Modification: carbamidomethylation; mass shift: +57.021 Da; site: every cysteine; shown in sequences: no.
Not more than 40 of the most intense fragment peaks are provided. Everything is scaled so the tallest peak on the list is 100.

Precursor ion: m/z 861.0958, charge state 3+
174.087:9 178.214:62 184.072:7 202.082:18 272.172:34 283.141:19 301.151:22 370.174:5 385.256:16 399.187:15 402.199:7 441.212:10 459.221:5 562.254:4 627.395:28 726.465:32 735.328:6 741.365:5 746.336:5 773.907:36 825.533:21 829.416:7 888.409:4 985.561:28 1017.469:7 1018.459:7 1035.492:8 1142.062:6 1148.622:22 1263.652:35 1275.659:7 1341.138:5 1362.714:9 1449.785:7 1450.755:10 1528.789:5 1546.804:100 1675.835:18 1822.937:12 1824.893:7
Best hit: NSVTGGTAAFEPSVDYCVVK[GG]IPR, very strong, 99%
Formula: C112H177N31O37S; Theoretical neutral mass: 2580.2642 Da; Mass error: +0.5 ppm; Bond coverage: 15 of 22; Species: Homo sapiens; Order not fixed by the main ion series: N1-S2, G6-F10, P12-S13, P22-R23
Matched peaks: 174.087 = a2 | 184.072 = b2-H2O | 202.082 = b2 | 272.172 = y2 | 283.141 = b3-H2O | 301.151 = b3 | 385.256 = y3 | 399.187 = PSVD internal | 402.199 = b4 | 441.212 = b5-H2O | 459.221 = b5 | 562.254 = PSVDY internal | 627.395 = y4 | 726.465 = y5 | 773.907 = y12²⁺ | 825.533 = y6 | 829.416 = y13-H2O²⁺ | 985.561 = y7 | 1017.469 = b11-H2O | 1018.459 = b11-NH3 | 1148.622 = y8 | 1263.652 = y9 | 1362.714 = y10 | 1528.789 = y12-H2O | 1546.804 = y12 | 1675.835 = y13

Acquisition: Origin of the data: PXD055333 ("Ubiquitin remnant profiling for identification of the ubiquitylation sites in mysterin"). The sample derives from Homo sapiens. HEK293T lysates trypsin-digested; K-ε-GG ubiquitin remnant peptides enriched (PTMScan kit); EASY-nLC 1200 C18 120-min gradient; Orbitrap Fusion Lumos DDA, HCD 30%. Recorded for this sample: strain: HEK293T; material: cells; genotype: mysterin wild type overexpression; extract: K-ε-GG ubiquitin remnant peptide enrichment. Proteins were proteolysed with trypsin. The fragmentation method was HCD, and the measurements were made on Orbitrap Fusion Lumos.